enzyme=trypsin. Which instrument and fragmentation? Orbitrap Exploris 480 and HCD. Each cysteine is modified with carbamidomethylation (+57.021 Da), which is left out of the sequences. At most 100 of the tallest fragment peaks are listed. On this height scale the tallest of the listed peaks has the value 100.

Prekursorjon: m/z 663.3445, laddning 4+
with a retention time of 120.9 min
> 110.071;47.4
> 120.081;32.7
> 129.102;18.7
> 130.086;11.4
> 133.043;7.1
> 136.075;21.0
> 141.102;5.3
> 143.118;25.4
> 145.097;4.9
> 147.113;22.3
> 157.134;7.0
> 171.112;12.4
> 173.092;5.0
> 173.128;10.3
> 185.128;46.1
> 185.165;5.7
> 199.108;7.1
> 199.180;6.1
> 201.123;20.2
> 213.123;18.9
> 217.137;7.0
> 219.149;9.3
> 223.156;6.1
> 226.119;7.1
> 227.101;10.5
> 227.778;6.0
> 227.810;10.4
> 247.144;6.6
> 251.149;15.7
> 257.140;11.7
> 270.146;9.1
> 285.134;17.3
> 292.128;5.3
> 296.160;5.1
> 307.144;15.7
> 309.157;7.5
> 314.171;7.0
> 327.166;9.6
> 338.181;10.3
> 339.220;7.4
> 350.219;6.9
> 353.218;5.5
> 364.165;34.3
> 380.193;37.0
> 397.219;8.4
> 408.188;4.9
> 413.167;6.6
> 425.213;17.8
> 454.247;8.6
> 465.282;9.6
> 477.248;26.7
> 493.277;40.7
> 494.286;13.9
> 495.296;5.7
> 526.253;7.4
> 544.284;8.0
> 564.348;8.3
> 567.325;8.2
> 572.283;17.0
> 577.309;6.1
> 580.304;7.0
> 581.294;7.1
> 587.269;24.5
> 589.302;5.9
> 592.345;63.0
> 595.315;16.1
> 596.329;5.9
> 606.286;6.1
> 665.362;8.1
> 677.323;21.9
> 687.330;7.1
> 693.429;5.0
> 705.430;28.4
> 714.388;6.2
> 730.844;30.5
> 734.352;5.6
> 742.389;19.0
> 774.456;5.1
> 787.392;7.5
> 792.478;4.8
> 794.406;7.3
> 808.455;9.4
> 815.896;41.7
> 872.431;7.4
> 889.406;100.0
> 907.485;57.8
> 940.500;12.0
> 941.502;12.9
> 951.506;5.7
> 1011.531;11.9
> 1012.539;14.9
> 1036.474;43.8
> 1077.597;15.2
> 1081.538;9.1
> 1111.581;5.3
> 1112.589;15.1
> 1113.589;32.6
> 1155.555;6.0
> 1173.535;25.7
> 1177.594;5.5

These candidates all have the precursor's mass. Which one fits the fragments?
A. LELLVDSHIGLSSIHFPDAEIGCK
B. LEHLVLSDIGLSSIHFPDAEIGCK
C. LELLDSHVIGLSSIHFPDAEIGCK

Option B: LEHLVLSDIGLSSIHFPDAEIGCK.

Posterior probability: 99%
Fragment assignments: immonium H (110.07), immonium F (120.08), y(1)-H2O (129.10), y(1)-NH3 (130.09), immonium C(cam) (133.04), internal IG-CO (143.12), y(1) (147.11), internal IG (171.11), internal LS-CO (173.13), internal LS (201.12), internal HL-CO (223.16), b(4)++ (247.14), internal HL (251.15), internal HF-CO (257.14), internal HF (285.13), internal AEI-H2O (296.16), y(2) (307.14), internal AEI (314.17), internal SIH (338.18), internal HLV (350.22), b(6)++ (353.22), y(3) (364.17), b(3) (380.19), internal PDAE (413.17), internal SSIH (425.21), b(8)++ (454.25), a(4) (465.28), y(4) (477.25), b(4) (493.28), internal PDAEI (526.25), a(5) (564.35), y(10)++ (587.27), b(5) (592.35), y(5) (606.29), y(6) (677.32), y(12)++ (687.33), b(6) (705.43), y(13)++ (730.84), b(7)-H2O (774.46), y(14)++ (787.39), y(15)++ (815.90), y(16)++ (872.43), y(8) (889.41), b(8) (907.49), y(9) (1036.47), b(10) (1077.60), y(10) (1173.54)